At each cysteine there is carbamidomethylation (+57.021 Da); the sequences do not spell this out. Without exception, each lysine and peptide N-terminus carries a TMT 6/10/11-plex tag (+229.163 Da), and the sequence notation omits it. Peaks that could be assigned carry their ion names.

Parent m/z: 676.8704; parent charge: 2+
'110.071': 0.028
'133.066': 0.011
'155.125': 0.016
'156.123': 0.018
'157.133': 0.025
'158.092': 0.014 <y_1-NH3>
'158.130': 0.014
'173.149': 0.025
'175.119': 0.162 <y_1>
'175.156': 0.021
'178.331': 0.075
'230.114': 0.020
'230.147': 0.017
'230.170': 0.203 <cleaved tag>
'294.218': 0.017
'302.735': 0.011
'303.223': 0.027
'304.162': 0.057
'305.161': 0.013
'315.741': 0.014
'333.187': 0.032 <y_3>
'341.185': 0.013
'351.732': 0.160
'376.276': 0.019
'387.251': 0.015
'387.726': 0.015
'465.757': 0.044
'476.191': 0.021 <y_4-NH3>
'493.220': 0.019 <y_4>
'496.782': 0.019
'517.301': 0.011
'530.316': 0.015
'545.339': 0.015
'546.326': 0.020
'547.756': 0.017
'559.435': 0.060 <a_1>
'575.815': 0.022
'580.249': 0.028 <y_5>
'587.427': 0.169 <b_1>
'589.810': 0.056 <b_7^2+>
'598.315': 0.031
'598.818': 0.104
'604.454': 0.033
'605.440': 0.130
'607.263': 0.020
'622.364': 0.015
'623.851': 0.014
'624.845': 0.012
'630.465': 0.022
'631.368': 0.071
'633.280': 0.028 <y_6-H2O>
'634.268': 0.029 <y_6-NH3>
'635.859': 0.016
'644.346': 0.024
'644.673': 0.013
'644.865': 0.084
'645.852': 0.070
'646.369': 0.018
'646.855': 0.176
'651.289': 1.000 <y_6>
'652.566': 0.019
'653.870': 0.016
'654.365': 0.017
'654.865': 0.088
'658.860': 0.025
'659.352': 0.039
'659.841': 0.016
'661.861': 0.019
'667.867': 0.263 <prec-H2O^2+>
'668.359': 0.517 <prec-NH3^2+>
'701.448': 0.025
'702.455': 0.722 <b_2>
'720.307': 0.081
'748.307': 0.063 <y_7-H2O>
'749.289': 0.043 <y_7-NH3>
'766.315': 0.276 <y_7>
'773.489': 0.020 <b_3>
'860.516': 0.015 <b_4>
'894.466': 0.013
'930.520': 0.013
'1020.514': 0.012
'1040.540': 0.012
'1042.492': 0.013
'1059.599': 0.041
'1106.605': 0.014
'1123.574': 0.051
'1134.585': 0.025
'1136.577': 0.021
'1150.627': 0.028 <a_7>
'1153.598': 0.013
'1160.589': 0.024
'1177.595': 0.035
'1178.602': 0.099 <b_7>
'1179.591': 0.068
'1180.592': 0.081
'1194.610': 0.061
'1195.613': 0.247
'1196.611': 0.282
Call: KN[Deamidated]ASCGTR
Match confidence: 99%
PTMs: deamidation on N2; Elemental formula: C49[13C]8H99N15[15N]2O18S; Theoretical neutral mass: 1351.7284 Da; Precursor mass error: -1.6 ppm; Intensity explained: 56%; Bond coverage: 6 of 7; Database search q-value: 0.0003; Protein match: Protein transport protein Sec61 subunit beta (SEC61B, P60468); Position in protein: 35-42; Organism: Homo sapiens; Residues whose order the peaks leave open: G6-T7

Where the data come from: The specimen is from Homo sapiens. Experimental condition: material: cultured cells. Proteins were cut into peptides with trypsin. Measured on Orbitrap Fusion Lumos (HCD).